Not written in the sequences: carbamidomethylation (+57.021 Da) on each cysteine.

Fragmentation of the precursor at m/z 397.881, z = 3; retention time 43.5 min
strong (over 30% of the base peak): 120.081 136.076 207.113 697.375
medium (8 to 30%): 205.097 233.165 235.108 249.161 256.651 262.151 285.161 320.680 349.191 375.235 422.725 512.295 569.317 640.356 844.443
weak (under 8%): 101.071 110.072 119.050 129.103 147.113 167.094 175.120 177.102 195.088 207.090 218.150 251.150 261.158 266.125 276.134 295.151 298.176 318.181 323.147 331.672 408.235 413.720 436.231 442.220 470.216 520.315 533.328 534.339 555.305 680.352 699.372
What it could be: {"AYIFGAGHISR": "secure, 99%"}
PTMs: none; Monoisotopic mass: 1190.6196 Da; Backbone bonds with an ion: 9 of 10; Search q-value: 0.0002; Measured neutral mass: 1190.621 Da
Peak assignments: 175.12 y1; 262.15 y2; 375.24 y3; 512.30 y4; 256.65 y4(2+); 569.32 y5; 285.16 y5(2+); 640.36 y6; 320.68 y6(2+); 697.38 y7; 349.19 y7(2+); 844.44 y8; 422.73 y8(2+); 235.11 b2; 413.72 y8-H2O(2+); 207.11 a2; 167.09 internal GH-CO; 177.10 internal FG-CO; 195.09 internal GH; 205.10 internal FG; 233.17 internal IF-CO; 251.15 internal HI; 261.16 internal IF; 266.13 internal AGH; 276.13 internal FGA; 318.18 internal IFG; 323.15 internal GAGH; 110.07 imm H; 120.08 imm F; 136.08 imm Y

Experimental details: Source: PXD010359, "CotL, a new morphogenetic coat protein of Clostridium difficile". Source organism: Clostridioides difficile 630. The sample: strain: 630; material: spores; extract: total spore proteins, urea 8 M. Peptides were generated by digestion with trypsin. Fragment spectra were generated by HCD and measured on Q Exactive HF.